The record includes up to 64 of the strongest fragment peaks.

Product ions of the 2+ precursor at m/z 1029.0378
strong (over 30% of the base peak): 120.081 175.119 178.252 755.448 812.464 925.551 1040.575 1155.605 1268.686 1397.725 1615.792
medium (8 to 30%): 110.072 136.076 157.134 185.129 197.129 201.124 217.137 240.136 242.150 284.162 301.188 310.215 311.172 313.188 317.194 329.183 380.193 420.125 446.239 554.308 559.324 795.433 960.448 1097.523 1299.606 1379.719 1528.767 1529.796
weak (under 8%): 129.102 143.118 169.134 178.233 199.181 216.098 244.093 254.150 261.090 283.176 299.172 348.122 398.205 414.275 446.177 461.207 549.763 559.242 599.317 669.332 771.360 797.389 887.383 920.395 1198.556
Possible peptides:
1) LAGSLSMELDDIGPVIEAAR, 0.99
Calculated mass: 2056.0511 Da; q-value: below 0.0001
Matched peaks: 157.134 -> a2, 169.134 -> internal PV-CO, 175.119 -> y1, 185.129 -> b2, 197.129 -> internal PV, 201.124 -> internal SL, 216.098 -> internal AGS, 242.150 -> b3, 254.150 -> internal GPV, 261.090 -> internal ME, 301.188 -> a4, 310.215 -> internal PVI, 311.172 -> b4-H2O, 317.194 -> y3, 329.183 -> b4, 348.122 -> internal SME, 446.239 -> y4, 461.207 -> internal LSME, 559.324 -> y5, 755.448 -> y7, 795.433 -> y8-NH3, 812.464 -> y8, 925.551 -> y9, 1040.575 -> y10, 1155.605 -> y11, 1268.686 -> y12, 1379.719 -> y13-H2O, 1397.725 -> y13, 1528.767 -> y14, 1615.792 -> y15

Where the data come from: This one is from Moorella thermoacetica ATCC 39073. The sample was digested using trypsin. Measured on Orbitrap Fusion Lumos (HCD).